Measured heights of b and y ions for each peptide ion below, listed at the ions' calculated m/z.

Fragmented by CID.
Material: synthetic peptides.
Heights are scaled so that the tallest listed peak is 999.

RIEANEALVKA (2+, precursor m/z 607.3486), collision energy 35
218.150	140	y2
317.218	70	y3
357.182	40	b6^2
392.701	80	b7^2
399.235	30	b3
430.302	20	y4
449.243	40	b8^2
498.777	20	b9^2
501.340	60	y5
562.825	20	b10^2
584.315	30	b5
713.358	160	b6
784.395	260	b7
815.462	20	y8
897.479	569	b8
996.547	999	b9

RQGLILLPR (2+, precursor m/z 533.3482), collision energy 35
175.119	120	y1
228.140	20	b4^2
272.172	190	y2
284.682	10	b5^2
285.167	30	b2
341.224	20	b6^2
342.188	30	b3
385.256	80	y3
397.766	40	b7^2
446.292	60	b8^2
455.272	50	b4
498.340	140	y4
568.357	140	b5
611.424	80	y5
681.441	290	b6
724.508	40	y6
781.529	280	y7
794.525	999	b7
891.577	240	b8
909.588	669	y8

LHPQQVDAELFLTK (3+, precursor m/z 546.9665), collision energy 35
248.160	220	y2
251.150	110	b2
302.664	190	b5^2
311.202	70	y5^2
352.198	749	b6^2
361.245	210	y3
375.723	20	y6^2
409.711	739	b7^2
411.242	240	y7^2
445.230	500	b8^2
468.755	240	y8^2
476.262	80	b4
508.313	999	y4
509.751	959	b9^2
518.290	190	y9^2
566.293	889	b10^2
582.319	20	y10^2
604.320	519	b5
621.397	749	y5
639.828	340	b11^2
646.348	10	y11^2
694.875	110	y12^2
696.370	689	b12^2
703.389	230	b6
746.893	440	b13^2
750.440	480	y6
818.416	210	b7
821.477	490	y7
889.453	60	b8
936.504	939	y8
1018.495	140	b9
1035.572	90	y9

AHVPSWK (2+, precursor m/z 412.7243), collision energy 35
147.113	30	y1
209.103	809	b2
308.172	689	b3
308.676	100	y5^2
333.192	40	y2
377.206	320	y6^2
420.224	20	y3
492.257	10	b5
517.277	999	y4
616.345	889	y5
678.336	80	b6

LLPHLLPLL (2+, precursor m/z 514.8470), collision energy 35
227.175	110	b2
245.186	40	y2
324.228	10	b3
342.239	779	y3
392.758	280	b7^2
401.763	50	y7^2
449.300	609	b8^2
455.323	50	y4
461.287	40	b4
574.371	70	b5
687.455	999	b6
784.508	80	b7
802.519	410	y7
897.592	310	b8

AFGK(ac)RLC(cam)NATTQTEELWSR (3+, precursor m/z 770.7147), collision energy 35
262.151	280	y2
276.134	40	b3
301.674	110	b5^2
345.682	40	y5^2
358.216	50	b6^2
410.203	30	y6^2
438.231	70	b7^2
446.240	60	b4
448.230	699	y3
460.727	40	y7^2
495.253	100	b8^2
524.757	100	y8^2
530.771	280	b9^2
561.314	450	y4
575.280	220	y9^2
581.295	500	b10^2
602.341	90	b5
625.804	100	y10^2
631.819	280	b11^2
661.323	70	y11^2
690.357	679	y5
695.848	819	b12^2
715.425	350	b6
718.344	90	y12^2
746.372	699	b13^2
798.360	90	y13^2
810.894	360	b14^2
819.400	749	y6
875.456	649	b7
920.447	999	y7
931.957	709	b16^2
932.952	340	y15^2
989.499	170	b8
1018.005	70	y16^2
1024.997	509	b17^2
1046.516	549	y17^2
1048.506	549	y8
1060.536	230	b9
1068.513	130	b18^2
1120.050	70	y18^2
1149.553	490	y9
1161.583	280	b10
1250.601	230	y10
1262.631	150	b11
1321.638	20	y11
1390.690	40	b12
1435.681	20	y12
1491.737	10	b13

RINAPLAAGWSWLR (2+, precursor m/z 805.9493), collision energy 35
368.727	59	b7^2
384.235	118	b3
438.230	118	y7^2
455.272	235	b4
474.282	118	y3
561.314	176	y4
569.312	59	b11^2
578.817	59	y10^2
665.409	235	b6
671.357	118	y12^2
736.446	411	b7
747.394	118	y5
864.505	353	b9
875.452	176	y7
946.489	235	y8
1050.584	411	b10
1059.573	59	y9
1137.616	529	b11
1156.626	999	y10
1227.663	294	y11
1323.696	294	b12
1341.706	353	y12
1436.780	646	b13
1454.790	470	y13